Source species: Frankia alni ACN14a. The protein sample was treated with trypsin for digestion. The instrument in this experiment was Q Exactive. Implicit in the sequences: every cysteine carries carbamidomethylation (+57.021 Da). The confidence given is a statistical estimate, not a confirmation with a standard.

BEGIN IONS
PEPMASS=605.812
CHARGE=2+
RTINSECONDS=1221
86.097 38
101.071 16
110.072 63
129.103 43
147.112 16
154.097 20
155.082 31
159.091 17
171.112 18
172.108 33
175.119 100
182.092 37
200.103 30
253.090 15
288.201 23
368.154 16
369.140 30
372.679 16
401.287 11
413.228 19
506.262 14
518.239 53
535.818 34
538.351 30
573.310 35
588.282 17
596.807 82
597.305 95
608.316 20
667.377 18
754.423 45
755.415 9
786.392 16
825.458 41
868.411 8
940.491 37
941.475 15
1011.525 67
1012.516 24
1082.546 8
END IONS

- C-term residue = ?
  Arginine, symbol R.

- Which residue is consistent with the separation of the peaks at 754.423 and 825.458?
  Gap of 71.035 observed, consistent with residue mass 71.037 for alanine (A).

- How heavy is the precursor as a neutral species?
  From (m/z − 1.00728) × 2 we get 1209.609 Da.

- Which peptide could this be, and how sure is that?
  QAADASEHLIR, firm

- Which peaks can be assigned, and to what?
  86.10: Imm-L/I, 101.07: a1, 110.07: Imm-H, 172.11: a2, 175.12: y1, 182.09: b2-H2O, 200.10: b2, 288.20: y2, 368.15: b4-H2O, 369.14: b4-NH3, 401.29: y3, 413.23: y7^2+, 506.26: y9^2+, 538.35: y4, 596.81: prec-H2O^2+, 597.31: prec-NH3^2+, 667.38: y5, 754.42: y6, 825.46: y7, 940.49: y8, 1011.53: y9, 1082.55: y10

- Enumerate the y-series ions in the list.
  y1, y2, y3, y4, y5, y6, y7, y8, y9 and y10.

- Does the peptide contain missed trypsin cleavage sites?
  No missed sites.

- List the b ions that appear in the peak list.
  b2.